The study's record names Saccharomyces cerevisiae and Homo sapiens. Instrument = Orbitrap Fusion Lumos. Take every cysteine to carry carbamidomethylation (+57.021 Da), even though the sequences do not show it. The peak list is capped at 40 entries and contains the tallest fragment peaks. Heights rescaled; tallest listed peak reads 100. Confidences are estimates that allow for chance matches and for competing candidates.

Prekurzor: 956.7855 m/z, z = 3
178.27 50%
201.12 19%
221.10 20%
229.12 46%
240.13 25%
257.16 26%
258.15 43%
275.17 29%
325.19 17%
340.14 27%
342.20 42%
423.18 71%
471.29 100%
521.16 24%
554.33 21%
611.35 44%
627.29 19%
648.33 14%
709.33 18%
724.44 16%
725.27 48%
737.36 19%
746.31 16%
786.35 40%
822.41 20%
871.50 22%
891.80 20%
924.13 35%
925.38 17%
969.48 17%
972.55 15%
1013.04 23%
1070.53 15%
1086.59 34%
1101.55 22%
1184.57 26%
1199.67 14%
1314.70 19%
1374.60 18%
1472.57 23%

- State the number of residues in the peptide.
  Length: 25 residues.

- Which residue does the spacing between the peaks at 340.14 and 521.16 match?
  They sit 181.02 apart, and that matches threonine (T) with phosphorylation (residue mass 181.01).

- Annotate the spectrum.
  201.12: internal DI-CO
229.12: internal DI
257.16: y2-H2O
258.15: y2-NH3
275.17: y2
325.19: internal PVQ
340.14: b3
423.18: b4-H3PO4
471.29: y4
521.16: b4
554.33: y5-H3PO4
611.35: y6-H3PO4
648.33: b6-H3PO4
709.33: y6
724.44: y7-H3PO4
737.36: b14-H3PO4²⁺
746.31: b6
786.35: b14²⁺
822.41: y7
871.50: y8-H3PO4
924.13: precursor-H3PO4³⁺
969.48: y8
972.55: y9-H3PO4
1013.04: y19-H3PO4²⁺
1070.53: y9
1086.59: y10-H3PO4
1101.55: b11-H3PO4
1184.57: y10
1199.67: y11-H3PO4
1314.70: y12-H3PO4

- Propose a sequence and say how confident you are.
  AMHT(+79.97)PKPAVGEEKDINTFLGT(+79.97)PVQK
Posterior probability: 0.99

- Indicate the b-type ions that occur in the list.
  b3, b4, b6 and b14.